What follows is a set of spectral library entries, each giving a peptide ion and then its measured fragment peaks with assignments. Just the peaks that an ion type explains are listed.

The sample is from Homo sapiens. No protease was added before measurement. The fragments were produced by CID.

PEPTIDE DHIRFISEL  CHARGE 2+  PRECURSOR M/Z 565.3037
189.087 5 internal SE-CO
217.082 18 internal SE
225.098 2 a_2
235.083 5 b_2-H2O
243.134 9 y_2-H2O
253.093 29 b_2
261.144 3 y_2
330.166 4 y_3-H2O
348.177 15 y_3
366.177 18 b_3
391.719 8 b_6++
426.230 9 b_7-H2O++
435.235 11 b_7++
461.260 2 y_4
490.751 70 b_8-H2O++
499.756 100 b_8++
507.790 22 y_8++
522.278 12 b_4
608.328 5 y_5
651.336 2 b_5-H2O
669.349 8 b_5
746.421 6 y_6-H2O
754.434 3 a_6
764.428 48 y_6
782.431 66 b_6
851.453 12 b_7-H2O
869.462 17 b_7
877.514 36 y_7
980.490 5 b_8-H2O
998.507 15 b_8
Match probability: 0.99

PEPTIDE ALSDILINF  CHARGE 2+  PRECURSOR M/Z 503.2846
166.086 9 y_1
228.134 3 internal IN
262.118 13 y_2-H2O
263.102 17 y_2-NH3
280.129 92 y_2
298.139 4 internal LSD-H2O
316.150 10 internal LSD
341.218 9 internal LIN
369.177 8 b_4-H2O
376.187 3 y_3-NH3
387.187 15 b_4
393.213 60 y_3
482.260 42 b_5-H2O
488.286 3 y_4-H2O
595.346 5 b_6-H2O
613.355 74 b_6
619.383 3 y_5
708.431 8 b_7-H2O
726.439 100 b_7
821.439 7 y_7
840.482 16 b_8
Match probability: 0.99

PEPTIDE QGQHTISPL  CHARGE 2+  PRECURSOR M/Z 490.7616
157.097 3 internal SP-CO
185.092 5 internal SP
229.155 100 y_2
298.175 2 y_3-H2O
316.186 50 y_3
416.209 11 b_8-H2O++
416.703 11 b_8-NH3++
425.214 22 b_8++
433.195 5 b_4-H2O
451.205 2 b_4
530.318 2 y_5
552.253 2 b_5
647.326 19 b_6-H2O
648.311 18 b_6-NH3
665.337 30 b_6
667.379 2 y_6
734.358 25 b_7-H2O
735.344 48 b_7-NH3
752.368 71 b_7
849.422 4 b_8
Match probability: 0.99